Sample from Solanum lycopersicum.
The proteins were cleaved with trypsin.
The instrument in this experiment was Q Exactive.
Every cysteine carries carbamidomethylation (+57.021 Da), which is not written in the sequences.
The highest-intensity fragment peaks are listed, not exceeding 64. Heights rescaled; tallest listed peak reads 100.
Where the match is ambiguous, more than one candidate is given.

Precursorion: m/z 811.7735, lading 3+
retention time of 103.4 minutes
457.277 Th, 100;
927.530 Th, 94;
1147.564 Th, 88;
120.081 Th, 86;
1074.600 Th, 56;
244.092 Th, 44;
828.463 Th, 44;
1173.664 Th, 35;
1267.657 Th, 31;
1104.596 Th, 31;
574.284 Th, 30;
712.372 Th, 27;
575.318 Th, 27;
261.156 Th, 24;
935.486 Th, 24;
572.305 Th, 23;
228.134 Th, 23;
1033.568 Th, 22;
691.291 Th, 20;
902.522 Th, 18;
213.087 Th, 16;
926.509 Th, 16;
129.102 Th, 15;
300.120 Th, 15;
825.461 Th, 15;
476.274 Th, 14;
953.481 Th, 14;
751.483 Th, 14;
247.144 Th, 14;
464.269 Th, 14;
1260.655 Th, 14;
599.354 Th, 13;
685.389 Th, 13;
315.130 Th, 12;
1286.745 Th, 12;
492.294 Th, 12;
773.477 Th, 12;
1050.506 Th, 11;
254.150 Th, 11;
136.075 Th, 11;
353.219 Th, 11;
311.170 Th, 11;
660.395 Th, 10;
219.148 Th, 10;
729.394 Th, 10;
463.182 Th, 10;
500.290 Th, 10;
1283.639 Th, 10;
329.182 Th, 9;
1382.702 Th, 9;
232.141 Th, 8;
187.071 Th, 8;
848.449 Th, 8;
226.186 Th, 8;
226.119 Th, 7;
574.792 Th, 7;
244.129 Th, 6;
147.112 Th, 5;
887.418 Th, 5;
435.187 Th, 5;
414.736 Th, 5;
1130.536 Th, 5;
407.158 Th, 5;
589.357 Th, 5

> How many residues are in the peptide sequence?
22 amino acid residues.

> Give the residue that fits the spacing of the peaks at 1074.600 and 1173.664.
The residue mass of valine (V) is 99.068, which matches the gap of 99.064.

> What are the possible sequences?
#1 KFEGLPGVVFVLPDSYIDPVNK, 99%

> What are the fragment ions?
[(457.277, "y4"), (927.530, "b9"), (1147.564, "y10"), (120.081, "immonium F"), (1074.600, "b10"), (828.463, "b8"), (1173.664, "b11"), (574.284, "y10^2+"), (712.372, "b7-17"), (575.318, "b5"), (261.156, "y2"), (935.486, "y8"), (572.305, "y5"), (691.291, "int. PDSYID"), (213.087, "int. PD"), (129.102, "y1-18"), (300.120, "int. PDS"), (247.144, "int. VF"), (464.269, "b9^2+"), (1260.655, "y11"), (599.354, "int. PGVVFV"), (685.389, "y6"), (1286.745, "b12"), (1050.506, "y9"), (254.150, "int. PGV"), (136.075, "immonium Y"), (353.219, "int. PGVV"), (311.170, "int. PVN"), (219.148, "int. VF-28"), (729.394, "b7"), (463.182, "int. PDSY"), (500.290, "int. PGVVF"), (187.071, "int. EG"), (848.449, "y7"), (244.129, "y2-17"), (147.112, "y1"), (414.736, "b8^2+"), (1130.536, "y10-17")]
Likely interfering peptide: GDALYAMELALSLEK (2+), giving b3 244.092, y4 476.274, y5 589.357, y6 660.395, y7 773.477, y8 902.522, y10 1104.596, y11 1267.657